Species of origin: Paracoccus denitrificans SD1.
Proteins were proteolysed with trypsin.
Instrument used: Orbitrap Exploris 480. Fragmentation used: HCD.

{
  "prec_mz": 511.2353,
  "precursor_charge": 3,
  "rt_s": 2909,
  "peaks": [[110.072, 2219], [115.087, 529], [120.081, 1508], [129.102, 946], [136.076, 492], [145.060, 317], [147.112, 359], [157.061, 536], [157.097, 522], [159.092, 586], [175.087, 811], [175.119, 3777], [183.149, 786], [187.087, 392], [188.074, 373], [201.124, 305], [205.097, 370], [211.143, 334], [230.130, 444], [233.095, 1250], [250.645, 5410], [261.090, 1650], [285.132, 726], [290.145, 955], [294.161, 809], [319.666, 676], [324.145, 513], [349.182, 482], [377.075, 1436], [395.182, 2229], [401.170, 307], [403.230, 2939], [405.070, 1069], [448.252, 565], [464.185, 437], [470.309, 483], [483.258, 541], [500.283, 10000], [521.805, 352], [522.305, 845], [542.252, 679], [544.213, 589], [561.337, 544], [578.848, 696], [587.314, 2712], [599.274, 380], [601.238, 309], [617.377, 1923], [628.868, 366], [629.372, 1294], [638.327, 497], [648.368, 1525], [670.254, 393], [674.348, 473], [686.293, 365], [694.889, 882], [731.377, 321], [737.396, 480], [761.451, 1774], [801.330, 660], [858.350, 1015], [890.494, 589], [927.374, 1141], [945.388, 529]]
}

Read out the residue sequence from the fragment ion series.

The precursor appears at m/z 511.2353 with charge 3+; its neutral mass is 1530.684 Da.

Series: y; read from: C-terminus; start: water plus a proton (19.018):
y1 175.119: +156.101 = R
y2 290.145: +115.026 = D
y3 403.230: +113.085 = L/I
y4 500.283: +97.053 = P
y5 587.314: +87.031 = S
y6 674.348: +87.034 = S
Difference between MH+ and the last y ion: 857.34 = residues left unassigned

The b series is read from the N-terminus and starts from a proton (1.007):
b? 395.182: +394.175 = residues left unassigned
b? 542.252: +147.070 = F
b? 599.274: +57.022 = G
b? 801.330: +202.056 = a gap, perhaps D + S
b? 858.350: +57.020 = G
b? 945.388: +87.038 = S

The steps fix {394.175}FG{202.056}GSSPLDR, where a mass stands for residues that they leave open. Each L may be isoleucine.

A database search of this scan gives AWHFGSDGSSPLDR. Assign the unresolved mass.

- AWH: calculated 394.175, observed 394.175
- SD: calculated 202.059, observed 202.056
The peptide's calculated mass is 1530.685 Da.

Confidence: confident
Annotation:
Imm-H: 110.072
Imm-F: 120.081
int. GS: 145.060
Imm-W: 159.092
y1: 175.119
int. PL-CO: 183.149
int. FG: 205.097
int. PL: 211.143
a2: 230.130
y4 2+: 250.645
int. HF: 285.132
y2: 290.145
y5 2+: 294.161
int. WH: 324.145
b3: 395.182
b7 2+: 401.170
y3: 403.230
b9-H2O 2+: 464.185
y4-NH3: 483.258
y4: 500.283
b4: 542.252
y5: 587.314
b5: 599.274
y6: 674.348
b7: 801.330
b8: 858.350
b9-H2O: 927.374
b9: 945.388